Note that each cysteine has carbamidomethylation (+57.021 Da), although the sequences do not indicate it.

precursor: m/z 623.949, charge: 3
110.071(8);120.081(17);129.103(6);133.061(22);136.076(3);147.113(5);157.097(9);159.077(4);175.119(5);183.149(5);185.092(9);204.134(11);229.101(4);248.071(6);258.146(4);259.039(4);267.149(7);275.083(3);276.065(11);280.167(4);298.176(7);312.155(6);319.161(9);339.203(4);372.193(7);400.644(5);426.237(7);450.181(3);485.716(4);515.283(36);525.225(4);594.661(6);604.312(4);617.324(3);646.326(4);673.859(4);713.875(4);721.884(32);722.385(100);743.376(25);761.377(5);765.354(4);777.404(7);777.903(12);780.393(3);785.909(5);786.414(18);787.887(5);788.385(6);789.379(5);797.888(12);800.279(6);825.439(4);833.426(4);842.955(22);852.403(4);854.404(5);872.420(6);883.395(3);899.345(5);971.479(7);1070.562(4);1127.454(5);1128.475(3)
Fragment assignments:
- 147.11: y1+
- 204.13: y2+
- 319.16: y3+
- 515.28: y5+
- 258.15: y5++
- 646.33: y6+
- 743.38: y7+
- 372.19: y7++
- 872.42: y8+
- 971.48: y9+
- 1070.56: y10+
- 604.31: y11++
- 797.89: y14++
- 276.07: b2+
- 800.28: b6+
- 400.64: b6++
- 899.35: b7+
- 450.18: b7++
- 1127.45: b9+
- 129.10: y1-H2O+
- 854.40: y8-H2O+
- 789.38: y14-NH3++
- 248.07: a2+
- 312.16: int. PVD
- 525.23: int. NCLH
- 110.07: imm. H
Candidate peptides:
1. DCNCLHVVEPMPVDGK, firm
Modifications: only the fixed ones | Monoisotopic mass: 1868.8219 Da | Bond coverage: 11 of 15 | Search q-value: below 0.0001 | Observed mass: 1868.825 Da

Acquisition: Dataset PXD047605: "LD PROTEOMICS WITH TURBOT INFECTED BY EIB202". The sample was taken from Scophthalmus maximus. The sample: material: liver lipid droplets; time: 48 hours post-injection; treatment: PBS injection (control). The enzyme used for digestion was trypsin. MS2 spectra: HCD, acquired on Q Exactive HF.